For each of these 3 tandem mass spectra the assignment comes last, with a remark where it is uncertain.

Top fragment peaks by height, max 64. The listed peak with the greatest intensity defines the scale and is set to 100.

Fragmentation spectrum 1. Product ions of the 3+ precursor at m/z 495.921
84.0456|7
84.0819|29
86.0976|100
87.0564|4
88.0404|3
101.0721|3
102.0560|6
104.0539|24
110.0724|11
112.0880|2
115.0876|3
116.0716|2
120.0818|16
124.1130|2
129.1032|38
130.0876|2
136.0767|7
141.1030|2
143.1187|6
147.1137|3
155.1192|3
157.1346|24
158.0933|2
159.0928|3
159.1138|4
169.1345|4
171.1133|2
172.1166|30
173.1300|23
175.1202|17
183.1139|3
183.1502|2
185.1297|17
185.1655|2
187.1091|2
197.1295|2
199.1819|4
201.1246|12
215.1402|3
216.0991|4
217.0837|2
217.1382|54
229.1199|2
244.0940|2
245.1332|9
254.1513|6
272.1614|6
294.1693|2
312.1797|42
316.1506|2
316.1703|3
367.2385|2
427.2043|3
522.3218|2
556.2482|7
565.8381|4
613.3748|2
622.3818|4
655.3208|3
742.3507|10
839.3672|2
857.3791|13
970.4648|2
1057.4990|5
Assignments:
175.1202,y1
312.1797,y2
427.2043,y3
556.2482,y4
655.3208,y5
742.3507,y6
857.3791,y7
970.4648,y8
1057.4990,y9
245.1332,b2
316.1703,b3
158.0933,y1-NH3
294.1693,y2-H2O
839.3672,y7-H2O
217.1382,a2
157.1346,internal-IA-CO
159.1138,internal-SV-CO
173.1300,internal-LS-CO
183.1139,internal-LS-H2O
185.1297,internal-IA
187.1091,internal-SV
201.1246,internal-LS
229.1199,internal-ID
254.1513,internal-ALS-H2O
272.1614,internal-ALS
316.1506,internal-SID
84.0456,immonium E-H2O
86.0976,immonium L/I
88.0404,immonium D
102.0560,immonium E
104.0539,immonium M
110.0724,immonium H
112.0880,immonium R-NH3
First choice: MIALSIDSVEDHR (very high, 99%)
Calculated monoisotopic mass: 1484.7293 Da | Explained intensity: 69%

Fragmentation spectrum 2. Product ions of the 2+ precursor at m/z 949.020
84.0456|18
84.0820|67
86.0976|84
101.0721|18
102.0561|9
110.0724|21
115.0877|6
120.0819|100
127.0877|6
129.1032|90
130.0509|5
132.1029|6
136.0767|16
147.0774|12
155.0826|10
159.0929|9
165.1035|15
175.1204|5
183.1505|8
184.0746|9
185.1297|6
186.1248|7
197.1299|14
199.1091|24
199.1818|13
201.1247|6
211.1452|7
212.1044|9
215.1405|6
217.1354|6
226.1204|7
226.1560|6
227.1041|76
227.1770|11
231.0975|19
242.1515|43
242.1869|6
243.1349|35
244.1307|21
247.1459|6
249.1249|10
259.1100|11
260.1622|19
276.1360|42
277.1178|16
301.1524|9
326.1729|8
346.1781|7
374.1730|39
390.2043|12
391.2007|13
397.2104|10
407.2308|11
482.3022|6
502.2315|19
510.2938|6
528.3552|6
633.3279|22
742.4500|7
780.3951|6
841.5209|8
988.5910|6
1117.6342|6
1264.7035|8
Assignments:
132.1029,y1
260.1622,y2
407.2308,y3
633.3279,y5
780.3951,y6
242.1869,b2
528.3552,b5
742.4500,b7
841.5209,b8
988.5910,b9
1117.6342,b10
1264.7035,b11
242.1515,y2-H2O
243.1349,y2-NH3
390.2043,y3-NH3
301.1524,internal-GKD
374.1730,internal-EFP
502.2315,internal-PEFQ
84.0456,immonium E-H2O
84.0820,immonium K-NH3
86.0976,immonium L/I
101.0721,immonium Q
102.0561,immonium E
120.0819,immonium F
First choice: KLTGKDVVFEFPEFQL (very high, 99%)
Calculated monoisotopic mass: 1896.0033 Da | Explained intensity: 49%

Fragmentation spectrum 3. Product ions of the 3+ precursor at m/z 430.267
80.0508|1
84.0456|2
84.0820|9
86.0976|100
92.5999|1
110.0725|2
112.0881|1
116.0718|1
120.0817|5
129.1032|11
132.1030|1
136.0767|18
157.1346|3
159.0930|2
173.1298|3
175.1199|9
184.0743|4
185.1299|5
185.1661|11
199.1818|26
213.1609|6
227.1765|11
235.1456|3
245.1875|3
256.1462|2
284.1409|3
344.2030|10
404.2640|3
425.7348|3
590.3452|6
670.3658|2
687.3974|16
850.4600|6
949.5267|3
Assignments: none
First choice: no peptide assigned

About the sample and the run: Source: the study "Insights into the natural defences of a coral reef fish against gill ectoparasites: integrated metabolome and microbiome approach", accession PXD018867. Freeze-dried gill mucus extracted with 2 M acetic acid, sonicated, C18 SPE (10/60/80% MeCN); nanoLC (Ultimate 3000, C18 PepMap) coupled to Q Exactive Orbitrap MS/MS for peptide sequencing. Experimental condition: material: gill mucus. Proteins were cut into peptides with trypsin. Instrument: Q Exactive, HCD.